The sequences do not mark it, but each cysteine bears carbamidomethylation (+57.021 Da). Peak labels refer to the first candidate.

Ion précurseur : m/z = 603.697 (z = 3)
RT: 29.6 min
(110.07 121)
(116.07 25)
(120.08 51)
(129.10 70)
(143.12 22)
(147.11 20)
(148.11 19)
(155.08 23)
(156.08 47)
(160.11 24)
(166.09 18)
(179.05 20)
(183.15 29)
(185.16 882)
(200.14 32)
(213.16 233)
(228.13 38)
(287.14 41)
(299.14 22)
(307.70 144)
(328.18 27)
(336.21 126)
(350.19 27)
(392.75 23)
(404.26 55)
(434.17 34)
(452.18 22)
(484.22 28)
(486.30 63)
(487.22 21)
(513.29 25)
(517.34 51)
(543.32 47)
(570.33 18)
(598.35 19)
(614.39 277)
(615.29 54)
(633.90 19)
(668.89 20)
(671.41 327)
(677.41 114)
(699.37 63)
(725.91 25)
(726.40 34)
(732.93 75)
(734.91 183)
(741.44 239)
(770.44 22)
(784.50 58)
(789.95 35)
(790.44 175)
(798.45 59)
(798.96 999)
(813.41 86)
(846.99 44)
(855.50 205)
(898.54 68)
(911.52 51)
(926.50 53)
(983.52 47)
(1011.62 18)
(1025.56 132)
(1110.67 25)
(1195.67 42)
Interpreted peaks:
147.11,y1
404.26,y3
517.34,y4
614.39,y5
307.70,y5++
671.41,y6
336.21,y6++
784.50,y7
392.75,y7++
898.54,y8
1011.62,y9
633.90,y11++
677.41,y12++
741.44,y13++
798.96,y14++
855.50,y15++
213.16,b2
328.18,b3
699.37,b6
350.19,b6++
911.52,b8
1025.56,b9
513.29,b9++
1195.67,b11
129.10,y1-H2O
732.93,y13-NH3++
789.95,y14-H2O++
790.44,y14-NH3++
846.99,y15-NH3++
185.16,a2
155.08,internal GP
200.14,internal LN-CO
228.13,internal LN
487.22,internal DQSR
Assignment: VIDQSRVLNLGPITRK (99%)
PTMs: none
Monoisotopic mass: 1808.0632 Da
Share of listed intensity explained: 79%
Cleavages seen: 14 of 15
Source protein: Uromodulin (UMOD, P07911)
Residues: 592-607
Taxon: Homo sapiens

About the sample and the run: The origin of the sample is Homo sapiens. Sample details: material: urine; clinical group: healthy; extract: endogenous peptide fraction (ultrafiltrate); fraction: fraction 7-9; method: LC-MS/MS, Q Exactive. Note that fragmentation was by HCD.